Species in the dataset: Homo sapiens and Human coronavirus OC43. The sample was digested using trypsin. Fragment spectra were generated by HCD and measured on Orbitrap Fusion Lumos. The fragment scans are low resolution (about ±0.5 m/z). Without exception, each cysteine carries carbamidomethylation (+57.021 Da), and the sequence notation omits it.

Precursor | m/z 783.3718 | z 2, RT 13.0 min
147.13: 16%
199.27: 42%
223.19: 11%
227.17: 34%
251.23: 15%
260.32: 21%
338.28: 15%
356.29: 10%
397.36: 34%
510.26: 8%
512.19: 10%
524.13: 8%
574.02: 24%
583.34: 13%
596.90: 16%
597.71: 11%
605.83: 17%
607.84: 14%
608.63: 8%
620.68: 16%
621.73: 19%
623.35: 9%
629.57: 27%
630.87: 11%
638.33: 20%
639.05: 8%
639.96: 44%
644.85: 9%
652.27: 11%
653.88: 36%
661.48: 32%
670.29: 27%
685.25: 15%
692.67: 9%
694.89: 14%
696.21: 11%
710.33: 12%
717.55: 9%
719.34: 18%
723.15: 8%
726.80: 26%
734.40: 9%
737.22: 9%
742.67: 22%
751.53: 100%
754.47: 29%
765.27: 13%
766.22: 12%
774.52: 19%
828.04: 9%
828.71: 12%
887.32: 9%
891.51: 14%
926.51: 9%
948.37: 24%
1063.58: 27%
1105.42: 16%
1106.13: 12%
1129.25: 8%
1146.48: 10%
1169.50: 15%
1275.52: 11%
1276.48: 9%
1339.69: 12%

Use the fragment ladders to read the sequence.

The neutral mass of the precursor (m/z 783.3718, 2+) is 1564.729 Da.

The y-ion series, read from the C-terminus, with a start of 19.018 (water plus a proton):
y1 147.13: +128.11 = K/Q
y2 260.32: +113.19 = L/I
y3 397.36: +137.04 = H
y4 512.19: +114.83 = D
y6 754.47: +242.28 = a gap consistent with E + L/I, or K/Q + N
y7 891.51: +137.04 = H
y8 948.37: +56.86 = G
y9 1063.58: +115.21 = D
y11 1339.69: +276.11 = a gap consistent with E + F, or E + M(+15.99), or L/I + Y
From the last y ion to the intact peptide (MH+): 226.05 = a gap consistent with E + P, or L/I + L/I

b series, read from the N-terminus, starting from a proton (1.007):
b2 227.17: +226.16 = a gap consistent with E + P, or L/I + L/I
b3 356.29: +129.12 = E
b? 926.51: +570.22 = a gap of unknown composition
b? 1169.50: +242.99 = a gap consistent with D + K/Q, or E + N, or G + W, or R + S
Gap from the last b ion to MH+ - H2O: 378.23 = a gap of unknown composition

From b 356.29, y 1063.58 and the neutral mass: 146.87 = possibly F, or M(+15.99)
From b 926.51, y 754.47 and the neutral mass: 114.24 = N
From b 926.51, y 512.19 and the neutral mass: 128.04 = K/Q

Reading, N- to C-terminus: (226.16 Da)E(146.87 Da)DGHN(K/Q)DHL(K/Q) (unresolved stretches are given as masses). L = Leu or Ile.

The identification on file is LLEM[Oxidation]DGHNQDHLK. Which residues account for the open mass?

The gap of 226.16 is LL, calculated 226.168.
The gap of 146.87 is M[Oxidation], calculated 147.035.
Whole peptide: calculated 1564.730 Da, measured 1564.729.

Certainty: near certain, 99%
Fragment annotation:
- y1+ +K, 147.13
- y2+ +L, 260.32
- y3+ +H, 397.36
- y4+ +D, 512.19
- y6+ +NQ, 754.47
- y7+ +H, 891.51
- y8+ +G, 948.37
- y9+ +D, 1063.58
- y10++ +M[Oxidation], 605.83
- y11+ +E, 1339.69
- y11++, 670.29
- y12++ +L, 726.80
- b2+ +LL, 227.17
- b3+ +E, 356.29
- b8+, 926.51
- b10+ +QD, 1169.50
- b11++ +H, 653.88
- y5-NH3+, 623.35
- y11-H2O++, 661.48
- b3-H2O+, 338.28
- a2+, 199.27
- p-H2O++, 774.52